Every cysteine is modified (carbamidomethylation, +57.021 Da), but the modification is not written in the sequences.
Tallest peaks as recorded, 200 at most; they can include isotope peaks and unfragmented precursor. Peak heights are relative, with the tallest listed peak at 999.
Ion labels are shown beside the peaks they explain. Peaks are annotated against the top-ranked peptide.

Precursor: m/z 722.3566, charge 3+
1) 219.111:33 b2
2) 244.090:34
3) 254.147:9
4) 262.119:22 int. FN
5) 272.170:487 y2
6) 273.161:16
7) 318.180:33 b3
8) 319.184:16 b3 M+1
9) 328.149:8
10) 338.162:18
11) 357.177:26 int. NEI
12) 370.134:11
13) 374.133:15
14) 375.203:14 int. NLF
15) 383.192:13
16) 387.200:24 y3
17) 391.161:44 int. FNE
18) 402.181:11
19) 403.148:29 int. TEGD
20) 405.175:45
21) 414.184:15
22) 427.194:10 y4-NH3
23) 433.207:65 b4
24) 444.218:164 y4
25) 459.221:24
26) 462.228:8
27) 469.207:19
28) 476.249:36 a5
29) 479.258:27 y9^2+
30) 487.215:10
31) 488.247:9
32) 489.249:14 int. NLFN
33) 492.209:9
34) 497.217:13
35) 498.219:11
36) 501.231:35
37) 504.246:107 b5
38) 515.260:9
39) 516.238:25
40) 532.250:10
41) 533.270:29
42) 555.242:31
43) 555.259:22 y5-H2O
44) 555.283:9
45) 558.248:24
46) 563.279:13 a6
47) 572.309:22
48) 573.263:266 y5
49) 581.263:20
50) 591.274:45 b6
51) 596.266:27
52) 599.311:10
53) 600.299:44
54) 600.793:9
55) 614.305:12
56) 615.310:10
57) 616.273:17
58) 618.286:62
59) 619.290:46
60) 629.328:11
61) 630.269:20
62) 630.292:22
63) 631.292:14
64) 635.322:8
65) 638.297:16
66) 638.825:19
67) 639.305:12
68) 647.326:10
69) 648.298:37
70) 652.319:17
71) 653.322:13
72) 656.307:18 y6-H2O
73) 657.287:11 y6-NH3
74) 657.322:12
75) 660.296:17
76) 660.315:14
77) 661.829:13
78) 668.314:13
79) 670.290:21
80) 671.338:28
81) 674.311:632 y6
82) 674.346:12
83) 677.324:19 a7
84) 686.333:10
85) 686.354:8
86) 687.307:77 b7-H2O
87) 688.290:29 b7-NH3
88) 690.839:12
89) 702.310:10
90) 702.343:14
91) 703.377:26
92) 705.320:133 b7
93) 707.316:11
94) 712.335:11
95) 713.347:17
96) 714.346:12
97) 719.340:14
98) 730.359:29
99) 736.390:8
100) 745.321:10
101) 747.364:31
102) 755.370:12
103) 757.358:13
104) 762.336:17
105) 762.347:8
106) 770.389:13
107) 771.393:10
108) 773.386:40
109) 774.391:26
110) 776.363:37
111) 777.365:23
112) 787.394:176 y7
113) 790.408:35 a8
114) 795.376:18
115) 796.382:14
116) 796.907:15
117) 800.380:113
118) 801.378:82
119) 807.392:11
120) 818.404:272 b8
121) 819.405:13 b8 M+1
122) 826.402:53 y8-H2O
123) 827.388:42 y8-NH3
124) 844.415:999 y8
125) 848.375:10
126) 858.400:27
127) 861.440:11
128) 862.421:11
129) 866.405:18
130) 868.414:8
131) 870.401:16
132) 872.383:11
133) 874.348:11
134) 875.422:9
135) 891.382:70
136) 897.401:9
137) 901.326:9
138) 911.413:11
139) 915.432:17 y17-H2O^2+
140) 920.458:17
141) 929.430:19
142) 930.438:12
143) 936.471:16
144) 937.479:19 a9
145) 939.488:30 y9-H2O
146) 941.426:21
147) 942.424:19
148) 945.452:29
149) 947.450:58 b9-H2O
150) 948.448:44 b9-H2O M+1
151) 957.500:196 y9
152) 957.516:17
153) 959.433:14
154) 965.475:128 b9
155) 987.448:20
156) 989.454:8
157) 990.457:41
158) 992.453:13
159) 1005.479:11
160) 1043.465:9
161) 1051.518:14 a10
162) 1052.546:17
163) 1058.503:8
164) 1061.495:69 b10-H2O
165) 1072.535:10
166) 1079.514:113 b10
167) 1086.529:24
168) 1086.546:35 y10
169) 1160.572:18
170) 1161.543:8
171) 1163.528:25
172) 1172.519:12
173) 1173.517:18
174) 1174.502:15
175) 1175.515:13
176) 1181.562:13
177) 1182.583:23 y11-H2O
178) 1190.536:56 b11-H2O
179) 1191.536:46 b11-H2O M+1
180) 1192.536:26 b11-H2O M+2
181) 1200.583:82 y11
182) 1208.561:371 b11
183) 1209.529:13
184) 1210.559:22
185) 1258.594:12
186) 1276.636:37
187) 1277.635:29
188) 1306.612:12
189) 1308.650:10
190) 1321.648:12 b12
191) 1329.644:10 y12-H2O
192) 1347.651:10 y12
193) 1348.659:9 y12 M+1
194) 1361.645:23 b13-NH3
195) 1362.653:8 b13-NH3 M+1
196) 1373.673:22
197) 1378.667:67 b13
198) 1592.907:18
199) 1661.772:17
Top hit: FAVDASNLFNEIGLTEGDPR
P(correct): 99%
Close rivals: n/a
PTMs: none | Elemental formula: C95H145N25O33 | Error: +2.0 ppm | Cleavages seen: 17 of 19 | Measured neutral mass: 2164.048 Da

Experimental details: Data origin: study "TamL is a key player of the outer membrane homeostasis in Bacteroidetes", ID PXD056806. The analysed material came from Flavobacterium johnsoniae. Experimental condition: medium: CYE medium. The enzyme used for digestion was trypsin. Data acquired on timsTOF Pro.